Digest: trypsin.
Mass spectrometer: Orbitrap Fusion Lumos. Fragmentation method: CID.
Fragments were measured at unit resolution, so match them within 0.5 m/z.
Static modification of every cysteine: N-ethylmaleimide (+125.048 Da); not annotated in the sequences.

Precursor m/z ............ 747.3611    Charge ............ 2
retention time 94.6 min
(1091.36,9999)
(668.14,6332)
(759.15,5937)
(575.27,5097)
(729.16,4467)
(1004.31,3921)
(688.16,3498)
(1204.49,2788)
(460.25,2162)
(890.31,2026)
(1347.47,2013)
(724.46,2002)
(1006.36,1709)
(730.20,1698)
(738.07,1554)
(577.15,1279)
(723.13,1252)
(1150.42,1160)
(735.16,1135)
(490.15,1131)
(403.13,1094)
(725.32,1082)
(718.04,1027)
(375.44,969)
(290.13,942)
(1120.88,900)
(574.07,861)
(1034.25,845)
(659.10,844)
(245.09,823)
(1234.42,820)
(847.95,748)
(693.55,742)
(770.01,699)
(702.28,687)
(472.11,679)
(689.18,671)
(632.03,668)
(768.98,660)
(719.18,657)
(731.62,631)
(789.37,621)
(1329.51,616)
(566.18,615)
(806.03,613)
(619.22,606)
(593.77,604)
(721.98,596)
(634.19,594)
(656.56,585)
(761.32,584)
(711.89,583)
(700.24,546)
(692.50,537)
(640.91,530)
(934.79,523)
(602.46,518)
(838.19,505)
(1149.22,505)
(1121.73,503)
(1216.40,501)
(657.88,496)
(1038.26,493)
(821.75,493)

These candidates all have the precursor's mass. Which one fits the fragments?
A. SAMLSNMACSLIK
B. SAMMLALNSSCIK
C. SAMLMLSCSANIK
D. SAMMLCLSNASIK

A, which is SAMLSNMACSLIK.

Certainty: confident
Assignments:
- y4, 460.25
- y5 +C, 688.16
- y6 +A, 759.15
- y7 +M, 890.31
- y8 +N, 1004.31
- y9 +S, 1091.36
- y10 +L, 1204.49
- y11^2+ +M, 668.14
- b3 +SAM, 290.13
- b4 +L, 403.13
- b5 +S, 490.15
- b7 +NM, 735.16
- b9 +AC, 1034.25
- b11 +SL, 1234.42
- b12 +I, 1347.47
- b5-H2O, 472.11
- b11-H2O, 1216.40
- b12-H2O, 1329.51
- parent-H2O^2+, 738.07
- y5 M+1, 689.18